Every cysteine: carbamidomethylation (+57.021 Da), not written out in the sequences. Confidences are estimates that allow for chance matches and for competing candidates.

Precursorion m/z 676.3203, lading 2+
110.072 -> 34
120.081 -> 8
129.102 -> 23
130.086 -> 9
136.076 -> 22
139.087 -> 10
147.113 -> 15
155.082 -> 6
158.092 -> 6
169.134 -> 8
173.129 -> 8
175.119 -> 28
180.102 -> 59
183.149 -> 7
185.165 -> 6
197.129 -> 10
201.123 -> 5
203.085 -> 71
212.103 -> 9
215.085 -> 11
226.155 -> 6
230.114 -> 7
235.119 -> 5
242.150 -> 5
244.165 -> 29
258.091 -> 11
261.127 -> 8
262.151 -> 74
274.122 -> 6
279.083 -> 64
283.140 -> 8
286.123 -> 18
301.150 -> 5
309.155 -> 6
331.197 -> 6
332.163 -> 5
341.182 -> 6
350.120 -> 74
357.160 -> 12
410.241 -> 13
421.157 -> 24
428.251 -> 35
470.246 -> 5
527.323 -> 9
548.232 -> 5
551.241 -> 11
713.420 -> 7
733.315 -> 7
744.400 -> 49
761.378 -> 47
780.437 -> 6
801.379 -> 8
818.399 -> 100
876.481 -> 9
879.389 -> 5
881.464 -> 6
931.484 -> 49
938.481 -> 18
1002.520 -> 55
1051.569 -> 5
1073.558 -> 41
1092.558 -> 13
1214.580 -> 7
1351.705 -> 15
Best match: MM(+15.99)AALGPISSDSR, 50%; else M(+15.99)MAALGPISSDSR, 45%
Neutral mass: 1350.626 Da
Matched peaks for the leading candidate: 155.082 [internal GP], 158.092 [y1-NH3], 173.129 [internal IS-CO], 175.119 [y1], 201.123 [internal IS], 215.085 [b2-CH4SO], 242.150 [internal ALG], 262.151 [y2], 279.083 [b2], 286.123 [b3-CH4SO], 350.120 [b3], 357.160 [b4-CH4SO], 421.157 [b4], 470.246 [b5-CH4SO], 551.241 [y5], 761.378 [y7], 801.379 [y8-NH3], 818.399 [y8], 931.484 [y9], 1002.520 [y10], 1073.558 [y11]

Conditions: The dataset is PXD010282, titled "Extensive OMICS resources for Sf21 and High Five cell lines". Organisms in this study: Spodoptera frugiperda and Trichoplusia ni. Enzyme: trypsin. Where isotope peaks gave a fragment's charge, it was converted to its singly charged m/z.